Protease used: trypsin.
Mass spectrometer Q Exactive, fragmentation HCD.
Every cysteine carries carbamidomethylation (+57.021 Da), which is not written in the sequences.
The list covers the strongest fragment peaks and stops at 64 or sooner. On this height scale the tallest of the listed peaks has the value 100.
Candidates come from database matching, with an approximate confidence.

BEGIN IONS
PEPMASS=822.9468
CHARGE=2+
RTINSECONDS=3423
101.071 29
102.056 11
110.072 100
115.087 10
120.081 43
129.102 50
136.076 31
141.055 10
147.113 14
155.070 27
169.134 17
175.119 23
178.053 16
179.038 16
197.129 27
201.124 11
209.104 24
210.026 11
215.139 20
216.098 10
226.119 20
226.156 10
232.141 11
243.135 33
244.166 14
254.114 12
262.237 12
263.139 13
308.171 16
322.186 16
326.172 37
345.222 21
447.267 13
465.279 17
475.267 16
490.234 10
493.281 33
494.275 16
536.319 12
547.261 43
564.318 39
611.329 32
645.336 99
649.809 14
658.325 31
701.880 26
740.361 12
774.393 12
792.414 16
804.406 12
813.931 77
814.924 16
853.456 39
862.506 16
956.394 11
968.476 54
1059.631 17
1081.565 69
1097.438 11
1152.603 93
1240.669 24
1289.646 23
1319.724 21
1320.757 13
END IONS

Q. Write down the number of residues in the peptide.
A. Peptide length = 14 residues.

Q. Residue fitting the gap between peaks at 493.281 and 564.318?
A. Difference 71.037, in line with alanine (A) (residue mass 71.037).

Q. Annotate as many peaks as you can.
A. y1 = 175.119 | y2 = 232.141 | y3 = 345.222 | y5 = 611.329 | y6 = 740.361 | y7 = 853.456 | y8 = 968.476 | y9 = 1081.565 | y10 = 1152.603 | y11 = 1289.646 | y11++ = 645.336 | y12++ = 701.880 | b2 = 243.135 | b4 = 493.281 | b5 = 564.318 | b4-H2O = 475.267 | a1 = 102.056 | a2 = 215.139 | a5 = 536.319 | precursor-H2O++ = 813.931 | int(HA) = 209.104 | int(LHA) = 322.186 | H immonium = 110.072

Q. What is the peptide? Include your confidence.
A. ELLHAIDLEHEIGR
Estimated probability: 0.99
Also possible: none in contention

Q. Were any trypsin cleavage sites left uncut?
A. None were missed.

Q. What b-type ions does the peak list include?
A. b2, b4 and b5.

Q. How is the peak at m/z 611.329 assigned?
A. That's y5 at m/z 611.329, in other words the last 5 residues (HEIGR), charge 1+.